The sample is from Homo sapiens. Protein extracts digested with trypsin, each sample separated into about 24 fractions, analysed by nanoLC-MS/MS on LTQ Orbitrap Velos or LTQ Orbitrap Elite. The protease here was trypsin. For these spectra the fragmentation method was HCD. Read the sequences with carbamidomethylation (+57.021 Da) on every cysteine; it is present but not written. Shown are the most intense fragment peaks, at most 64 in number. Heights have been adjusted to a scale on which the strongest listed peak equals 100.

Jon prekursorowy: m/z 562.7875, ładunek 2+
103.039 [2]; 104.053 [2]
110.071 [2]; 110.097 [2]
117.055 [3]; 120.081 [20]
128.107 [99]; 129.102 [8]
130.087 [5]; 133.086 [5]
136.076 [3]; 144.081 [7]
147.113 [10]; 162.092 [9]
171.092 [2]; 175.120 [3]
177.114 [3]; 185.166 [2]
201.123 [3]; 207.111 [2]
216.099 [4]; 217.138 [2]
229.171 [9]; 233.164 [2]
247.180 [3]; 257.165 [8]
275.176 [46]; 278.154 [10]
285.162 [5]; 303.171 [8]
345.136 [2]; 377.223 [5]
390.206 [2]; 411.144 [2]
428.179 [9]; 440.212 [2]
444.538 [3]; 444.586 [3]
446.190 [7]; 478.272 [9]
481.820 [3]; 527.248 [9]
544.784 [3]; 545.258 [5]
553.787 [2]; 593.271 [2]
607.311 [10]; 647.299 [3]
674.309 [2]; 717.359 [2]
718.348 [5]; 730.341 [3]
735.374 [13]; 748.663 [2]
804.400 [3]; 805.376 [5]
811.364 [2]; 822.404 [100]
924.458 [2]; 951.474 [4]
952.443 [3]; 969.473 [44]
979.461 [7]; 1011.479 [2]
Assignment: [Acetyl]-LFSQETVMK [0.99]
Modifications: acetylation on the N-terminus
Formula: C50H81N11O16S
Mass error: +1.9 ppm
Bond coverage: 8 of 8
Source protein: Adipocyte plasma membrane-associated protein (APMAP, Q9HDC9)
Order taken from the database: none
Fragment annotation:
103.039 [2] [none]; 104.053 [2] [immonium M]
110.071 [2] [none]; 110.097 [2] [none]
117.055 [3] [none]; 120.081 [20] [immonium F]
128.107 [99] [a1]; 129.102 [8] [y1-H2O]
130.087 [5] [y1-NH3]; 133.086 [5] [none]
136.076 [3] [none]; 144.081 [7] [none]
147.113 [10] [y1]; 162.092 [9] [none]
171.092 [2] [none]; 175.120 [3] [none]
177.114 [3] [none]; 185.166 [2] [none]
201.123 [3] [internal-TV]; 207.111 [2] [none]
216.099 [4] [internal-SQ]; 217.138 [2] [none]
229.171 [9] [none]; 233.164 [2] [none]
247.180 [3] [none]; 257.165 [8] [none]
275.176 [46] [a2]; 278.154 [10] [y2]
285.162 [5] [b2-H2O]; 303.171 [8] [b2]
345.136 [2] [none]; 377.223 [5] [y3]
390.206 [2] [b3]; 411.144 [2] [none]
428.179 [9] [none]; 440.212 [2] [none]
444.538 [3] [none]; 444.586 [3] [none]
446.190 [7] [internal-SQET]; 478.272 [9] [y4]
481.820 [3] [none]; 527.248 [9] [none]
544.784 [3] [none]; 545.258 [5] [none]
553.787 [2] [parent-H2O++]; 593.271 [2] [none]
607.311 [10] [y5]; 647.299 [3] [b5]
674.309 [2] [none]; 717.359 [2] [y6-H2O]
718.348 [5] [y6-NH3]; 730.341 [3] [b6-H2O]
735.374 [13] [y6]; 748.663 [2] [none]
804.400 [3] [y7-H2O]; 805.376 [5] [y7-NH3]
811.364 [2] [none]; 822.404 [100] [y7]
924.458 [2] [none]; 951.474 [4] [none]
952.443 [3] [y8-NH3]; 969.473 [44] [y8]
979.461 [7] [none]; 1011.479 [2] [none]